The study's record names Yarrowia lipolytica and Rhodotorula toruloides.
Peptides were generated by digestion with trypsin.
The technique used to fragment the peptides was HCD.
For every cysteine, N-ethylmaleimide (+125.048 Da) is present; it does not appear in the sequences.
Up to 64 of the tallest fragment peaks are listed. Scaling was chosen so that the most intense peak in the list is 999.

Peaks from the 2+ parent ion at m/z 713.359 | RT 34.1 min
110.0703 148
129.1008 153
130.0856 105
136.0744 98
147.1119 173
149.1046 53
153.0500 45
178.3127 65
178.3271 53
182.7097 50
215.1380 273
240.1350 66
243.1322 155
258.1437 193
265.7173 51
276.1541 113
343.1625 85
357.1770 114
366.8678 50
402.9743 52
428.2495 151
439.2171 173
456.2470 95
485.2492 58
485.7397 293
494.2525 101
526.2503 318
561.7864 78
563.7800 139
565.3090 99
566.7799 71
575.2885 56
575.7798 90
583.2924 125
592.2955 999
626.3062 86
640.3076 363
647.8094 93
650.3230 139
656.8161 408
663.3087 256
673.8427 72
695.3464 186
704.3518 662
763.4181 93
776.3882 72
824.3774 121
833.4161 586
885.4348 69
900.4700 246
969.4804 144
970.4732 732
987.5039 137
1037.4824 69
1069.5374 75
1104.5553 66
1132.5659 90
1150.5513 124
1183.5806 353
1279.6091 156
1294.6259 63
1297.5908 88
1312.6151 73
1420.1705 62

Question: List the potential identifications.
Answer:
  LEGGVHGLHSYEK (0.99)

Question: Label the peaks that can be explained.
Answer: 592.2955 = y11++; 970.4732 = y8; 704.3518 = precursor-H2O++; 833.4161 = y7; 656.8161 = y12++; 640.3076 = b12++; 1183.5806 = y11; 526.2503 = y4; 485.7397 = y8++; 215.1380 = a2; 663.3087 = y5; 900.4700 = b9; 258.1437 = y2-H2O; 439.2171 = y3; 147.1119 = y1; 1279.6091 = b12; 243.1322 = b2; 129.1008 = y1-H2O; 428.2495 = a5; 110.0703 = imm(H); 969.4804 = b10-H2O; 563.7800 = y10++; 650.3230 = b7; 987.5039 = b10; 583.2924 = y11-H2O++; 1150.5513 = b11; 357.1770 = b4; 276.1541 = y2; 130.0856 = y1-NH3; 494.2525 = b10++; 136.0744 = imm(Y); 456.2470 = b5; 647.8094 = y12-H2O++; 763.4181 = b8; 575.7798 = b11++; 1132.5659 = b11-H2O; 343.1625 = internal EGGV; 1069.5374 = y9; 1312.6151 = y12; 776.3882 = y6; 566.7799 = b11-H2O++; 1294.6259 = y12-H2O; 485.2492 = b10-H2O++; 575.2885 = b6-H2O

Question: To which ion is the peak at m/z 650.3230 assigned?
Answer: m/z 650.3230 represents b7, namely the first 7 residues (LEGGVHG), charge 1+.